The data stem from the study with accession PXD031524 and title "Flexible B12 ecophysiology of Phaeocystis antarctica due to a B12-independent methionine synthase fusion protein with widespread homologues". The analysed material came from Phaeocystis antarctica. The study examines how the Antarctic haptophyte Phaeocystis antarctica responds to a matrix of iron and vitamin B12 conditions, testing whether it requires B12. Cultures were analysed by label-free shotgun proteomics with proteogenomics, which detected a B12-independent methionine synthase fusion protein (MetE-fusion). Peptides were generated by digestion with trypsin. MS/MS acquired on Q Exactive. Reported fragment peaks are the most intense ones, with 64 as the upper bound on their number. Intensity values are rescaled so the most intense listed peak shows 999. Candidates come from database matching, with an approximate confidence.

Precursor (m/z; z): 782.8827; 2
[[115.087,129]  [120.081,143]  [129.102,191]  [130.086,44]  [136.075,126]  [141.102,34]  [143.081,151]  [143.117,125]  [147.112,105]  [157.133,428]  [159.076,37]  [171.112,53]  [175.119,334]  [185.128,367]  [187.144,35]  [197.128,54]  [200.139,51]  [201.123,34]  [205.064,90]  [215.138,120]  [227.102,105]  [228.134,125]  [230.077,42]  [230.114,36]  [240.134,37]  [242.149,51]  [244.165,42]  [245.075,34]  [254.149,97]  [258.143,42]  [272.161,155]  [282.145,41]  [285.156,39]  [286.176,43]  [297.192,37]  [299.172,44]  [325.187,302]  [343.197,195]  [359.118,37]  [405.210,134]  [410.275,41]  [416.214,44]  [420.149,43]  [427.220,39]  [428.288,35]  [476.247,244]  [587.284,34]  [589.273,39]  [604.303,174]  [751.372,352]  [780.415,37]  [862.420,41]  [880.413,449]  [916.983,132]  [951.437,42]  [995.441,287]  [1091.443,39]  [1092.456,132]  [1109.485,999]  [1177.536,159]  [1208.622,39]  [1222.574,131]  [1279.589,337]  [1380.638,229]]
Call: ALTGINDEFQATER, probability 99%
Calculated monoisotopic mass: 1563.7529 Da; Share of listed intensity explained: 75%; Backbone bonds with an ion: 11 of 13; Taxon: Phaeocystis antarctica; Observed mass: 1563.751 Da; Residues whose order the peaks leave open: A1-L2, T12-E13
Fragment ions:
[[115.087,129] [unassigned]  [120.081,143] [immonium F]  [129.102,191] [unassigned]  [130.086,44] [unassigned]  [136.075,126] [unassigned]  [141.102,34] [unassigned]  [143.081,151] [unassigned]  [143.117,125] [internal GI-CO]  [147.112,105] [unassigned]  [157.133,428] [a2]  [159.076,37] [internal TG]  [171.112,53] [internal GI]  [175.119,334] [y1]  [185.128,367] [b2]  [187.144,35] [internal LT-CO]  [197.128,54] [internal LT-H2O]  [200.139,51] [internal IN-CO]  [201.123,34] [unassigned]  [205.064,90] [unassigned]  [215.138,120] [internal LT]  [227.102,105] [unassigned]  [228.134,125] [internal IN]  [230.077,42] [internal ND]  [230.114,36] [unassigned]  [240.134,37] [unassigned]  [242.149,51] [unassigned]  [244.165,42] [unassigned]  [245.075,34] [internal DE]  [254.149,97] [internal LTG-H2O]  [258.143,42] [unassigned]  [272.161,155] [internal LTG]  [282.145,41] [unassigned]  [285.156,39] [internal GIN]  [286.176,43] [b3]  [297.192,37] [unassigned]  [299.172,44] [unassigned]  [325.187,302] [b4-H2O]  [343.197,195] [b4]  [359.118,37] [internal NDE]  [405.210,134] [y3]  [410.275,41] [unassigned]  [416.214,44] [unassigned]  [420.149,43] [unassigned]  [427.220,39] [unassigned]  [428.288,35] [unassigned]  [476.247,244] [y4]  [587.284,34] [unassigned]  [589.273,39] [unassigned]  [604.303,174] [y5]  [751.372,352] [y6]  [780.415,37] [unassigned]  [862.420,41] [unassigned]  [880.413,449] [y7]  [916.983,132] [unassigned]  [951.437,42] [unassigned]  [995.441,287] [y8]  [1091.443,39] [unassigned]  [1092.456,132] [y9-NH3]  [1109.485,999] [y9]  [1177.536,159] [unassigned]  [1208.622,39] [unassigned]  [1222.574,131] [y10]  [1279.589,337] [y11]  [1380.638,229] [y12]]